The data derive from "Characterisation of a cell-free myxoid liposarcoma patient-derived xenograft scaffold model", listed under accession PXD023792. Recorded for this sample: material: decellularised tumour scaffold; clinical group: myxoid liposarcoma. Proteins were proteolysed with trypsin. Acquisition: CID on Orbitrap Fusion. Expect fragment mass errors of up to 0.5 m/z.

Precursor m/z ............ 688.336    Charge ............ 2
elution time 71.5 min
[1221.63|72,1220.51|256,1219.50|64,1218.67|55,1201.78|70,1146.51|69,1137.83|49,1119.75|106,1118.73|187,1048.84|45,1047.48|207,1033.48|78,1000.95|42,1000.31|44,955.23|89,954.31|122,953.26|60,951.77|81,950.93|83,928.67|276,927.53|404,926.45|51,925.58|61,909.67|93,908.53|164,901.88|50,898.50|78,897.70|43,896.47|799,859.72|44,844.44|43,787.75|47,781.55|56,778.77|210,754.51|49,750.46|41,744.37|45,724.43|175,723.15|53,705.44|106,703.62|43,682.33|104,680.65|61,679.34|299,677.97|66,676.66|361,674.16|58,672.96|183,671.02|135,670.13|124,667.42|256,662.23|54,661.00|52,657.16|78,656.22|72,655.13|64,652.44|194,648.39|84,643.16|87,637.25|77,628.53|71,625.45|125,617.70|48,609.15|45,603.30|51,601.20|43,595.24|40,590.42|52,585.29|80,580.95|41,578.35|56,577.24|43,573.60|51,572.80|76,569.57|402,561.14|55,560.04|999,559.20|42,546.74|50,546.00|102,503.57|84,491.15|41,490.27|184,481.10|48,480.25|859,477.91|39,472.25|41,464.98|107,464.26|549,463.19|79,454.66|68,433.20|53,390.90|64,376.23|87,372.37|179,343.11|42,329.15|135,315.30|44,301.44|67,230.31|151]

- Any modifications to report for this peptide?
  Yes, the peptide is modified: a TMT 6/10/11-plex tag on the N-terminus and methylthio (MMTS) blocking on C2.

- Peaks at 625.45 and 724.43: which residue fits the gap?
  The gap equals 98.98 and corresponds to valine (V), which has a residue mass of 99.07.

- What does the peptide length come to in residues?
  10 residues.

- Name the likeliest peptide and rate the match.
  [+229.1629]-VC[+45.9877]FVGDGFTR - 99%

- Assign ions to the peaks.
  {"301.44": "a1", "329.15": "b1", "376.23": "y7^2+", "480.25": "y4", "481.10": "y4 isotope", "577.24": "y5-H2O", "578.35": "y5-NH3", "595.24": "y5", "625.45": "b3", "652.44": "y6", "679.34": "p-H2O^2+", "724.43": "b4", "781.55": "b5", "896.47": "b6", "898.50": "y8", "1047.48": "y9", "1201.78": "b9"}

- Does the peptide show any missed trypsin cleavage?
  Zero.

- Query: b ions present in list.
  b1, b3, b4, b5, b6 and b9.

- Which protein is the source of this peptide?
  Ribosome biogenesis protein NSA2 homolog (NSA2, O95478), residues 153 to 162.